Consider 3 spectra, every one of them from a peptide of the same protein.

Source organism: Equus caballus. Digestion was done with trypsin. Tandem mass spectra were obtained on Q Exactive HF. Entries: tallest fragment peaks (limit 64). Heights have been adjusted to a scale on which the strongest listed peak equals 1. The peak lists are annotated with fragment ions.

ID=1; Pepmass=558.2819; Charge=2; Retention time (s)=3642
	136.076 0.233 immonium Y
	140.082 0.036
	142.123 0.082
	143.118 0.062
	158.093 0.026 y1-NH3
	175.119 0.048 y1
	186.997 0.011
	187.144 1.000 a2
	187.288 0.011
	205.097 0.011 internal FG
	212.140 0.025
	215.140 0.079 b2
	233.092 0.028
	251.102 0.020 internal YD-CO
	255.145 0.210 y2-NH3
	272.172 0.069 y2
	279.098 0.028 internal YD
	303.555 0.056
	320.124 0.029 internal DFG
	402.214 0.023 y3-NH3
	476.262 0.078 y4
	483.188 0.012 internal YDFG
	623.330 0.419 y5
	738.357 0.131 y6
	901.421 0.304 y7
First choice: TIYDFGFPR
Conf.: 0.99

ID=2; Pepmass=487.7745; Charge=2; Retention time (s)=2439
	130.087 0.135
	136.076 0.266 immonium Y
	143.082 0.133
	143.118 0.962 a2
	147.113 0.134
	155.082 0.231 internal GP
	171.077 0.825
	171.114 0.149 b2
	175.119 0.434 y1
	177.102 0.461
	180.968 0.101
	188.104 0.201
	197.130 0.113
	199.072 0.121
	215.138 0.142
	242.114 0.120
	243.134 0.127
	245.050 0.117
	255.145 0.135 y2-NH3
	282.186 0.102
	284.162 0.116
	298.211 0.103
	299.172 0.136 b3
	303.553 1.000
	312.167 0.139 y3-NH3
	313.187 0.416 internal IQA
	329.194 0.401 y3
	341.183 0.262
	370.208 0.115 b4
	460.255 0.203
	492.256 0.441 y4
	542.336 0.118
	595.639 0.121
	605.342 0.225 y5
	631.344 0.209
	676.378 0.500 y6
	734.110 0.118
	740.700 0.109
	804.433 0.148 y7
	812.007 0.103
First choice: GIQALYGPR
Conf.: 0.99

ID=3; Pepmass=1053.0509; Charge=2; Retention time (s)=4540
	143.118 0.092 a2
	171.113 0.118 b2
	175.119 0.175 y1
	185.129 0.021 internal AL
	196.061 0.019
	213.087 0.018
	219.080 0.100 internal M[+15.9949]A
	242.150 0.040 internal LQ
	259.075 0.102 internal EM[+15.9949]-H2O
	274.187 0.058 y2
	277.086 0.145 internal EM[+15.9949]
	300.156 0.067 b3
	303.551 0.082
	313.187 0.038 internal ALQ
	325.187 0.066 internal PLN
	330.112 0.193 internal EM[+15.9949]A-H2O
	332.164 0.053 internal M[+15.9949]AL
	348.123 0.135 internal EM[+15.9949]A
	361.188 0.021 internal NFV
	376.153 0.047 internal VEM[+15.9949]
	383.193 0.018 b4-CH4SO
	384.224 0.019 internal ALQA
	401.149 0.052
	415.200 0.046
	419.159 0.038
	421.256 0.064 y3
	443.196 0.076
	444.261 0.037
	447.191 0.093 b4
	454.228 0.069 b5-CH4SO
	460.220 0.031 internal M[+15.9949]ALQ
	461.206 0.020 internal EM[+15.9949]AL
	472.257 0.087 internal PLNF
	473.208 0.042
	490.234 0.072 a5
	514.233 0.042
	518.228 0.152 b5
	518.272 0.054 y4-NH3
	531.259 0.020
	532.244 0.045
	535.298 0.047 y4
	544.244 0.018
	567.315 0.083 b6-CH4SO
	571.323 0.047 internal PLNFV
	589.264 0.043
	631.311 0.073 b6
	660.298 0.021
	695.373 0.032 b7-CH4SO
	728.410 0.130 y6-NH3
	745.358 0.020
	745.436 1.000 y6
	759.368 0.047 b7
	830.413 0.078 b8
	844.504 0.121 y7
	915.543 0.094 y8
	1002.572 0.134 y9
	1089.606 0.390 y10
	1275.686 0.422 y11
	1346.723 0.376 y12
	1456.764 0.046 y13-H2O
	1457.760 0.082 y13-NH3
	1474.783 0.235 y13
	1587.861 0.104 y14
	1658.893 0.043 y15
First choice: AVEM[+15.9949]ALQAWSSAVPLNFVR
Conf.: 0.99

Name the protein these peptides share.
Matrix metallopeptidase 20 (MMP20, F7BFH0).

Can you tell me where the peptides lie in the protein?
AVEMALQAWSSAVPLNFVR (141-159), GIQALYGPR (265-273), TIYDFGFPR (381-389).

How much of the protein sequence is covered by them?
The covered part amounts to 37 of 483 residues (8%).